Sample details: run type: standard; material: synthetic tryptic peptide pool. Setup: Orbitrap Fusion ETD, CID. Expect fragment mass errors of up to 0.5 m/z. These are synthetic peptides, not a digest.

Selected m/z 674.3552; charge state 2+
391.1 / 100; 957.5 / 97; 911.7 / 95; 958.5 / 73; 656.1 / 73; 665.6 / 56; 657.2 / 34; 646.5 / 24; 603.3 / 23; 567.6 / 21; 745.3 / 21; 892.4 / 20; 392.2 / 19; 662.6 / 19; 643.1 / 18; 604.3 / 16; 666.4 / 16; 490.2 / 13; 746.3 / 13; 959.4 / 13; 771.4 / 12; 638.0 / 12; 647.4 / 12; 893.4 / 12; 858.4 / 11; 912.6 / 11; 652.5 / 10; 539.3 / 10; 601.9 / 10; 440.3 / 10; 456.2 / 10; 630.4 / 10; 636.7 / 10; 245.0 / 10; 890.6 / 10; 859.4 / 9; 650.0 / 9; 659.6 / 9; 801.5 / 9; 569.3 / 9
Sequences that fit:
- VDLKFPASVPM[+15.9949]GA (99%)
Modified residues: oxidation on M11
Molecular formula: C61H98N14O18S
Theoretical neutral mass: 1346.6904 Da
Precursor error: +4.0 ppm
Backbone bonds with an ion: 6 of 12
Measured neutral mass: 1346.696 Da
Residues the ladder does not order: V1-D2, L3-K4, P6-A7, P10-A13
Marked peaks: 391.1 = y4, 490.2 = y5, 745.3 = y8, 892.4 = y9, 567.6 = y11^2+, 456.2 = b4, 603.3 = b5, 771.4 = b7, 858.4 = b8, 957.5 = b9, 665.6 = precursor-H2O^2+, 392.2 = y4 iso1, 746.3 = y8 iso1, 893.4 = y9 iso1, 958.5 = b9 iso1